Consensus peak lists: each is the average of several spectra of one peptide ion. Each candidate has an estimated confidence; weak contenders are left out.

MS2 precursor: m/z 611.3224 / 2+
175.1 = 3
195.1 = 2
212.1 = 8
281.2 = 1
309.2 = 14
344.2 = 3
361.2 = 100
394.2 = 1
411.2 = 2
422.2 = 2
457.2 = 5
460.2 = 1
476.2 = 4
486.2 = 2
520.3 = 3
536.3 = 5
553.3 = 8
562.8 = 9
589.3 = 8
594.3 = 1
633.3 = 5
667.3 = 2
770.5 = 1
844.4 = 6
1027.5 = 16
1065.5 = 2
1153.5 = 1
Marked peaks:
  175.1 y1 +R
  361.2 y2 +W
  476.2 y3 +D
  589.3 y4 +L
  457.2 y7^2+ +PNI
  1027.5 y8 +N
  562.8 y9^2+ +P
  195.1 b2 +PP
  309.2 b3 +N
  520.3 b5 +PN
  633.3 b6 +I
  344.2 y2-NH3
  844.4 b8-NH3
  281.2 a3
Potential peptides: {"PPNPNILDWR": "secure"}
PTMs: none | Explained intensity: 83% | Cleavages seen: 8 of 9 | From protein: Serum amyloid P-component (Apcs, P23680) | Residues: 197-206

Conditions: Species of origin: Rattus norvegicus. Fragmentation method: CID. Fragment masses are of low resolution, good to about 0.5 m/z.